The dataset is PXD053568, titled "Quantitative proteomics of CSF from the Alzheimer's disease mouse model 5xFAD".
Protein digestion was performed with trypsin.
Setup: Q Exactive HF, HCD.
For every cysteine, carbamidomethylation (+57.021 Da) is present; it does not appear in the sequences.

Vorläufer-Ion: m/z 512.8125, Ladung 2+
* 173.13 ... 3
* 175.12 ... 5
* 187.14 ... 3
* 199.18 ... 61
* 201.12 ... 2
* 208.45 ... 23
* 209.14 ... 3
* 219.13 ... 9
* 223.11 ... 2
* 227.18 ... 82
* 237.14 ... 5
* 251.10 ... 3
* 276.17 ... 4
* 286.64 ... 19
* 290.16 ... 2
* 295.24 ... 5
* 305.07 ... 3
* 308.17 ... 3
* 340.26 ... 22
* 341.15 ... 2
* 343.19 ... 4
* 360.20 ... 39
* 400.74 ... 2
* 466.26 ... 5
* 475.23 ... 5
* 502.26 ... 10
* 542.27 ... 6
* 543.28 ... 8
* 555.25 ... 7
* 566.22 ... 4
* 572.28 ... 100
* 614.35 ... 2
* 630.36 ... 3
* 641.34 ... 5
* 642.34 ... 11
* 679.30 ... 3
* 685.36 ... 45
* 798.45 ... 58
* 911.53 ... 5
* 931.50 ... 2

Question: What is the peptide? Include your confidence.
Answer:
* LLILPDQGR [confident, 99%]

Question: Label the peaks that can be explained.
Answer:
mz,ion
175.12,y1
199.18,a2
227.18,b2
286.64,y5++
340.26,b3
341.15,int. PDQ
343.19,y6++
360.20,y3
475.23,y4
555.25,y5-NH3
572.28,y5
685.36,y6
798.45,y7
911.53,y8